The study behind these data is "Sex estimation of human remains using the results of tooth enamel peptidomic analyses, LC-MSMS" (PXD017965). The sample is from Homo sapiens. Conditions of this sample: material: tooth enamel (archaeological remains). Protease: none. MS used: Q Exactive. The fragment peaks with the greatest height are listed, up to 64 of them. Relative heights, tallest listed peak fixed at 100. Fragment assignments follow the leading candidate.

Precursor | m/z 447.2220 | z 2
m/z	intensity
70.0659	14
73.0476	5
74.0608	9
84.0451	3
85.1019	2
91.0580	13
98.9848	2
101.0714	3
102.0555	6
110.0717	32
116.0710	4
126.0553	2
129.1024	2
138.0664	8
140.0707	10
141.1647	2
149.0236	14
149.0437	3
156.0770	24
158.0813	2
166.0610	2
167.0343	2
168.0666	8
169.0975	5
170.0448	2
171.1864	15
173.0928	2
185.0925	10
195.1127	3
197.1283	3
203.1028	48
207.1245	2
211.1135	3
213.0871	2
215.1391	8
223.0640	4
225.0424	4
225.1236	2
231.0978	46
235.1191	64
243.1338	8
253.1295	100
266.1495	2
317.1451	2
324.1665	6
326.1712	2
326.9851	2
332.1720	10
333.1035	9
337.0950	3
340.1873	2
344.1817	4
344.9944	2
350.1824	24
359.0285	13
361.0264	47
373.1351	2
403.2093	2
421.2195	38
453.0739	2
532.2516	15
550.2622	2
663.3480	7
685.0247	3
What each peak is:
y1 +H 156.0770
y2 +P 253.1295
y3 +A 324.1665
y4 +P 421.2195
y4^2 211.1135
y5 +E 550.2622
y6 +L 663.3480
b2 +TE 231.0978
b3 +L 344.1817
y1-H2O 138.0664
y2-H2O 235.1191
y4-H2O 403.2093
y5-H2O 532.2516
b2-H2O 213.0871
b3-H2O 326.1712
a1 74.0608
a2 203.1028
internal PA 169.0975
internal EL-CO 215.1391
internal EL-H2O 225.1236
internal EL 243.1338
internal PAP 266.1495
internal LEP 340.1873
imm P 70.0659
imm E-H2O 84.0451
imm E 102.0555
imm H 110.0717
Call: TELEPAPH (confidence 99%)
Mods: none
Molecular formula: C39H60N10O14
Calculated monoisotopic mass: 892.4290 Da
Precursor error: +0.4 ppm
Explained intensity: 66%
Species: Homo sapiens
Precursor neutral mass: 892.429 Da